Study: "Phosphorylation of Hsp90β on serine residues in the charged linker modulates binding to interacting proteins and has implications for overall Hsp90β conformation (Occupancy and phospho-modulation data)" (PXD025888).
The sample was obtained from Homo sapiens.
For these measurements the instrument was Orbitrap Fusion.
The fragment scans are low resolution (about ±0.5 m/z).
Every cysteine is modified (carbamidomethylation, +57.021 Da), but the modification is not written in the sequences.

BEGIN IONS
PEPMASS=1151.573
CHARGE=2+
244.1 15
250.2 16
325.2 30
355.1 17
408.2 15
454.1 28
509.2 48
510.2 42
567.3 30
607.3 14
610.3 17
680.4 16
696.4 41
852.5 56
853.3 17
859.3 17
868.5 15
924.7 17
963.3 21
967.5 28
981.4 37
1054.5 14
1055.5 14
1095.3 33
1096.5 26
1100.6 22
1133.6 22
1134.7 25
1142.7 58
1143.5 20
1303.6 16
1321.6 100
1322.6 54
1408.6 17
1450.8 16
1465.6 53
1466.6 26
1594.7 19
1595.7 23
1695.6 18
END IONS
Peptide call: IK(+8)NENTEGSPQEDGVELEGLK(+8)
Match confidence: high
PTMs: a heavy SILAC label on K2 and a heavy SILAC label on K21
Monoisotopic mass: 2301.1307 Da
Backbone bonds with an ion: 14 of 20
Species: Homo sapiens
Observed mass: 2301.131 Da
Order taken from the database: N3-N5, P10-Q11, G14-V15, G19-K21
Explained peaks: {"b2": 250.2, "y3": 325.2, "y4": 454.1, "y5": 567.3, "b5": 607.3, "a6": 680.4, "y6": 696.4, "y8": 852.5, "y8 13C": 853.3, "b16^2+": 868.5, "b9-H2O": 963.3, "y9": 967.5, "b9": 981.4, "y20^2+": 1095.3, "y10": 1096.5, "parent-H2O^2+": 1142.7, "parent-NH3^2+": 1143.5, "y12-H2O": 1303.6, "y12": 1321.6, "y12 13C": 1322.6, "y13": 1408.6, "y14": 1465.6, "y14 13C": 1466.6, "y15": 1594.7, "y15 13C": 1595.7, "y16": 1695.6}